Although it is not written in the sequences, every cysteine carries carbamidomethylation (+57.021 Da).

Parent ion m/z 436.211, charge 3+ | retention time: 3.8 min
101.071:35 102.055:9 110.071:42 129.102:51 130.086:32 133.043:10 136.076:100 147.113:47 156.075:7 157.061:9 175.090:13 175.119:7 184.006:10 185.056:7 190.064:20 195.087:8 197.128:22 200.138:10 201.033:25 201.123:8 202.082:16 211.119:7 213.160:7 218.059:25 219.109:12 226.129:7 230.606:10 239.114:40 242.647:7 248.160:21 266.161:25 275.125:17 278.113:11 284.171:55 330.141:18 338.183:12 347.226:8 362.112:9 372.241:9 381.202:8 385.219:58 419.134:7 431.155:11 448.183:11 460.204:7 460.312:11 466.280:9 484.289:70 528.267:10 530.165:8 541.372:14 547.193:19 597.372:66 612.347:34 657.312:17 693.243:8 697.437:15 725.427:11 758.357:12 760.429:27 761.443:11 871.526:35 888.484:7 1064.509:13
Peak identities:
Imm-Y 136.076
y_4 484.289
y_5 597.372
y_3 385.219
y_2 284.171
y_1-H2O 129.102
y_1 147.113
Imm-H 110.071
internal-TH 239.114
Imm-Q 101.071
y_1-NH3 130.086
y_6 760.429
y_2-H2O 266.161
b_2 218.059
a_2 190.064
b_5 547.193
internal-SNQ 330.141
internal-SN 202.082
internal-VTH 338.183
Imm-C(cam) 133.043
y_4-H2O 466.280
internal-CSN 362.112
internal-VT 201.123
b_5-NH3 530.165
internal-TH-CO 211.119
b_4 419.134
internal-LV 213.160
y_4++ 242.647
Call: GCSNQYLVTHK
ID confidence: 0.99
Competing matches: none
Formula: C55H87N17O18S; Matched intensity: 65%; Measured neutral mass: 1305.611 Da; Order not fixed by the main ion series: G1-C2, S3-N4

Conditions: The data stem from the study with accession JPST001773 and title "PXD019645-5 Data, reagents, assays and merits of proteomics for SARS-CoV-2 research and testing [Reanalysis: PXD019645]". Cleavage enzyme: trypsin. Mass spectrometer: Orbitrap Fusion Lumos.